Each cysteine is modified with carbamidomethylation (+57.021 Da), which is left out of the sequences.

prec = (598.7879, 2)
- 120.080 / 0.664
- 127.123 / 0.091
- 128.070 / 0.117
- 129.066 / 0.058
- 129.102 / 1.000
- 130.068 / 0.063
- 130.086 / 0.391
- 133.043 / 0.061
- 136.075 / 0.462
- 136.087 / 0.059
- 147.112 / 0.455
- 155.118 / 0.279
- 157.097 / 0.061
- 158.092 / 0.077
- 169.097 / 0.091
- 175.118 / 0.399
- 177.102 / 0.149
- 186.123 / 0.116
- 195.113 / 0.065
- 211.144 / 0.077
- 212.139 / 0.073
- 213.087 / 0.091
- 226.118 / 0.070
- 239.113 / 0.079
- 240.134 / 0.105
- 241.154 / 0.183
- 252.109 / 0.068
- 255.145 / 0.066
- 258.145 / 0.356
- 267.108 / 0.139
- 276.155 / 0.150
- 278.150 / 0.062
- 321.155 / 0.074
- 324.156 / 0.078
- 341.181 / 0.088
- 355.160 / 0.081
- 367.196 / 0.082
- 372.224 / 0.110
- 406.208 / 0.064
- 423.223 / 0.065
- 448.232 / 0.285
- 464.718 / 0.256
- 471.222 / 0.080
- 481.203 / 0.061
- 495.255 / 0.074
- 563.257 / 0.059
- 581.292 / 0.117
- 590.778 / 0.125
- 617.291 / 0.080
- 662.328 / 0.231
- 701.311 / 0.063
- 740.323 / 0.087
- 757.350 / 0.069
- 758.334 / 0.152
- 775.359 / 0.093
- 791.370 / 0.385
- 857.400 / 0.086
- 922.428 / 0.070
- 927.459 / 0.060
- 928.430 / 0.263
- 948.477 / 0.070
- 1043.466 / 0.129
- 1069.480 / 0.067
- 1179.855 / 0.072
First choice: [Delta:H(2)C(2)]-LEHEVDLCR - 85%
Modifications: an acetaldehyde adduct on the N-terminus
Calculated mass: 1195.5656 Da
Error: -3.6 ppm
Matched intensity: 24%
Backbone bonds with an ion: 6 of 8
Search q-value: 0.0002
Source protein: E3 ubiquitin-protein ligase HUWE1 (HUWE1, Q7Z6Z7)
Annotated peaks: [(133.043, "Imm-C(cam)"), (158.092, "y_1-NH3"), (175.118, "y_1"), (241.154, "a_2"), (406.208, "b_3"), (448.232, "y_3"), (464.718, "y_7²⁺"), (481.203, "HEVD internal"), (563.257, "y_4"), (662.328, "y_5"), (791.370, "y_6"), (928.430, "y_7")]

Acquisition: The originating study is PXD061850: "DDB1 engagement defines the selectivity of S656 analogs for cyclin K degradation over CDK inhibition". Species: Homo sapiens. Proteins were cut into peptides with trypsin. Mass spectrometer Q Exactive HF, fragmentation HCD.